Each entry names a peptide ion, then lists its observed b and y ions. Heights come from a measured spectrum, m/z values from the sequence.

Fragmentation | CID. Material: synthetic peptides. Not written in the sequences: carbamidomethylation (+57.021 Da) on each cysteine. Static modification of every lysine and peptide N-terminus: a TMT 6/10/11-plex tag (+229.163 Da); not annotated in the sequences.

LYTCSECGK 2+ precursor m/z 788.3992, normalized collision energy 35
343.254	47 b(1)
361.689	3 y(4)^2+
376.276	43 y(1)
433.297	25 y(2)
485.220	5 y(6)^2+
506.318	47 b(2)
535.744	3 y(7)^2+
593.328	63 y(3)
607.365	30 b(3)
617.276	7 y(8)^2+
722.370	29 y(4)
767.396	44 b(4)
809.402	38 y(5)
854.428	13 b(5)
969.433	46 y(6)
983.471	37 b(6)
1070.481	88 y(7)
1143.501	15 b(7)
1200.523	31 b(8)
1233.544	100 y(8)

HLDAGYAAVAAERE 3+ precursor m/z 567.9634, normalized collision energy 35
304.162	3 y(2)
337.677	2 y(6)^2+
362.203	2 b(5)^2+
373.196	1 y(7)^2+
408.714	2 y(8)^2+
433.204	13 y(3)
443.735	13 b(6)^2+
479.253	25 b(7)^2+
480.313	16 b(2)
490.246	6 y(9)^2+
504.241	28 y(4)
514.772	100 b(8)^2+
518.757	23 y(10)^2+
575.278	24 y(5)
595.340	1 b(3)
599.825	28 b(10)^2+
635.343	17 b(11)^2+
666.377	2 b(4)
668.331	2 y(13)^2+
674.347	13 y(6)
699.864	8 b(12)^2+
723.399	3 b(5)
745.384	9 y(7)
777.915	16 b(13)^2+
816.421	3 y(8)
886.462	3 b(6)
957.499	2 b(7)
979.484	4 y(9)
1028.536	3 b(8)

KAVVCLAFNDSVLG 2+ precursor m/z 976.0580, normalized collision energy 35
587.428	6 b(1)
600.881	26 b(7)^2+
604.294	1 y(6)
658.465	4 b(2)
674.415	18 b(8)^2+
731.436	22 b(9)^2+
757.534	10 b(3)
788.950	100 b(10)^2+
822.399	4 y(8)
832.466	91 b(11)^2+
856.602	15 b(4)
882.000	76 b(12)^2+
938.542	72 b(13)^2+
1016.633	5 b(5)
1129.717	13 b(6)
1200.754	21 b(7)
1347.822	13 b(8)
1461.865	3 b(9)
1576.892	1 b(10)

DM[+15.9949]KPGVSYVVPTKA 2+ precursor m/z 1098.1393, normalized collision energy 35
345.197	2 b(1)
447.313	5 y(2)
548.361	2 y(3)
595.336	1 b(7)^2+
645.413	100 y(4)
676.868	3 b(8)^2+
726.402	5 b(9)^2+
744.482	22 y(5)
775.936	6 b(10)^2+
824.463	1 b(11)^2+
843.550	6 y(6)
849.490	14 b(3)
852.527	7 y(12)^2+
926.044	52 y(13)^2+
946.543	1 b(4)
1003.565	2 b(5)
1006.613	7 y(7)
1053.615	20 b(13)^2+
1102.633	1 b(6)
1189.665	2 b(7)
1192.714	1 y(9)
1249.735	1 y(10)
1346.788	34 y(11)
1352.728	4 b(8)
1451.797	16 b(9)
1550.865	50 b(10)
1704.046	1 y(12)
1748.966	1 b(12)
1851.081	2 y(13)

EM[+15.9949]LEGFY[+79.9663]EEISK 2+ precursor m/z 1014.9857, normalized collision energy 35
359.213	17 b(1)
376.276	29 y(1)
463.308	29 y(2)
506.248	11 b(2)
539.257	5 y(6)^2+
576.392	26 y(3)
619.332	15 b(3)
705.434	18 y(4)
748.375	54 b(4)
762.365	2 y(10)^2+
805.396	9 b(5)
834.477	15 y(5)
835.883	5 y(11)^2+
952.465	25 b(6)
1077.507	16 y(6)
1195.494	8 b(7)
1224.575	8 y(7)
1281.597	100 y(8)
1324.537	15 b(8)
1410.639	6 y(9)
1453.580	14 b(9)
1523.723	15 y(10)
1566.664	16 b(10)
1653.696	5 b(11)
1670.759	8 y(11)

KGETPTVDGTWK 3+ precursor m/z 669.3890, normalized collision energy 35
376.276	27 y(1)
536.824	33 b(6)^2+
562.355	2 y(2)
566.814	6 y(8)^2+
586.358	30 b(7)^2+
587.428	33 b(1)
617.337	3 y(9)^2+
644.450	100 b(2)
710.370	3 y(11)^2+
720.424	89 y(4)
722.906	30 b(10)^2+
773.492	9 b(3)
815.946	5 b(11)^2+
835.451	42 y(5)
874.540	16 b(4)
934.520	11 y(6)
1035.567	3 y(7)
1072.640	2 b(6)
1132.620	12 y(8)
1171.709	2 b(7)
1233.668	6 y(9)
1286.736	3 b(8)

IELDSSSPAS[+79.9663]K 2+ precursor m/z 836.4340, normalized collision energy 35
376.276	2 y(1)
700.408	3 b(4)
787.440	100 b(5)
874.472	2 b(6)

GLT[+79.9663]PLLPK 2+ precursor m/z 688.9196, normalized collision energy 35
376.276	3 y(1)
400.276	3 b(2)
473.328	36 y(2)
581.290	14 b(3)
586.413	6 y(3)
791.427	4 b(5)
796.549	100 y(5)
904.511	14 b(6)

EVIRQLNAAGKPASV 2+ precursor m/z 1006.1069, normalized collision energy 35
359.213	4 b(1)
373.208	2 y(4)
458.281	6 b(2)
571.365	4 b(3)
612.867	2 b(9)^2+
641.377	5 b(10)^2+
720.928	2 y(12)^2+
727.466	9 b(4)
730.466	7 y(5)
777.470	5 y(13)^2+
787.488	17 y(6)
820.006	100 b(11)^2+
827.004	38 y(14)^2+
855.525	3 b(5)
858.525	12 y(7)
868.533	5 b(12)^2+
904.051	24 b(13)^2+
929.562	15 y(8)
947.567	36 b(14)^2+
968.609	8 b(6)
1043.605	8 y(9)
1082.652	10 b(7)
1153.689	9 b(8)
1156.689	4 y(10)
1224.726	14 b(9)
1281.748	13 b(10)
1284.747	7 y(11)
1440.848	3 y(12)
1553.932	2 y(13)
1639.005	10 b(11)
1653.001	2 y(14)

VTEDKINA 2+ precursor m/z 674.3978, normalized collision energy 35
329.239	17 b(1)
430.286	7 b(2)
459.758	1 y(6)^2+
516.310	26 b(5)^2+
559.329	27 b(3)
572.853	30 b(6)^2+
629.874	100 b(7)^2+
789.467	14 y(5)
918.509	6 y(6)
1019.557	33 y(7)
1031.614	1 b(5)

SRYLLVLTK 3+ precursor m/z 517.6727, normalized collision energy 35
188.642	4 y(1)^2+
237.155	13 b(2)^2+
295.707	2 y(3)^2+
317.202	2 b(1)
318.687	11 b(3)^2+
345.242	4 y(4)^2+
375.229	23 b(4)^2+
376.276	57 y(1)
401.784	5 y(5)^2+
431.771	44 b(5)^2+
458.326	6 y(6)^2+
473.303	12 b(2)
477.323	100 y(2)
481.305	79 b(6)^2+
537.847	51 b(7)^2+
539.857	1 y(7)^2+
588.371	46 b(8)^2+
590.407	84 y(3)
617.908	2 y(8)^2+
636.367	3 b(3)
689.476	60 y(4)
749.451	9 b(4)
802.560	9 y(5)
862.535	16 b(5)
915.644	3 y(6)
961.603	16 b(6)
1074.687	6 b(7)
1078.707	2 y(7)
1175.735	2 b(8)
1234.808	2 y(8)